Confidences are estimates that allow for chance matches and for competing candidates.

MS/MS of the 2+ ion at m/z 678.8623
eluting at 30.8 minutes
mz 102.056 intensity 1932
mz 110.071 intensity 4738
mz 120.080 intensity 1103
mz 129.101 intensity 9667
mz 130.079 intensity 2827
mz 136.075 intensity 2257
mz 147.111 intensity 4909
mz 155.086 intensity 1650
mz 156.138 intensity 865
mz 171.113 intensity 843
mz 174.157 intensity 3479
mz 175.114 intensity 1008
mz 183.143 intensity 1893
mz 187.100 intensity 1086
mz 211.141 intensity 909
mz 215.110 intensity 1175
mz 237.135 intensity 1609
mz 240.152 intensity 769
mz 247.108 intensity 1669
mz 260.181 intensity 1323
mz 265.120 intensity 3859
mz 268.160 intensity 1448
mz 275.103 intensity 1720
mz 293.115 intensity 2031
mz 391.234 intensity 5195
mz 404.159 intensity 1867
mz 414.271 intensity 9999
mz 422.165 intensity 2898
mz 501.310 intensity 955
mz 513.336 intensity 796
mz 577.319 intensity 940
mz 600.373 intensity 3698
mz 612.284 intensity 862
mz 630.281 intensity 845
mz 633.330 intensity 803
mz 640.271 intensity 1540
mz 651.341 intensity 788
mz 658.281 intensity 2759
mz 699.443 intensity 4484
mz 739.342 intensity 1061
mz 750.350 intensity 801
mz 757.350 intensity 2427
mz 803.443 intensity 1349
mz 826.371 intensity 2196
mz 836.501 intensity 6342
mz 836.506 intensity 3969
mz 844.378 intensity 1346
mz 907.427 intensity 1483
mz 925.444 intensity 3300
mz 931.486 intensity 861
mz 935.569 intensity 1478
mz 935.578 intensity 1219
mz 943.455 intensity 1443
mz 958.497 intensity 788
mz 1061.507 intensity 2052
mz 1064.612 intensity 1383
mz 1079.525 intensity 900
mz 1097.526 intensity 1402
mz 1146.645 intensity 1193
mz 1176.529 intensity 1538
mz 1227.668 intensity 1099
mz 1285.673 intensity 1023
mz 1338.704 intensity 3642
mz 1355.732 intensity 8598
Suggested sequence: EYEVHVSVPGIK - 0.99
PTMs: none; Mass error: +1.1 ppm; Share of listed intensity explained: 56%; Backbone bonds with an ion: 10 of 11
Fragment matches:
ion	m/z
a(1)	102.056
Imm-H	110.071
y(1)-18	129.101
Imm-Y	136.075
y(1)	147.111
int. GI	171.113
int. VH	237.135
a(2)	265.120
b(2)-18	275.103
b(2)	293.115
y(4)	414.271
y(5)	513.336
y(6)	600.373
b(5)-18	640.271
b(5)	658.281
y(7)	699.443
b(6)-18	739.342
b(6)	757.350
b(7)-18	826.371
y(8)	836.501
b(7)	844.378
b(8)-18	925.444
y(9)	935.569
b(8)	943.455
y(10)	1064.612
b(10)-18	1079.525
b(10)	1097.526
y(11)	1227.668

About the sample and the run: The proteins had been digested by trypsin.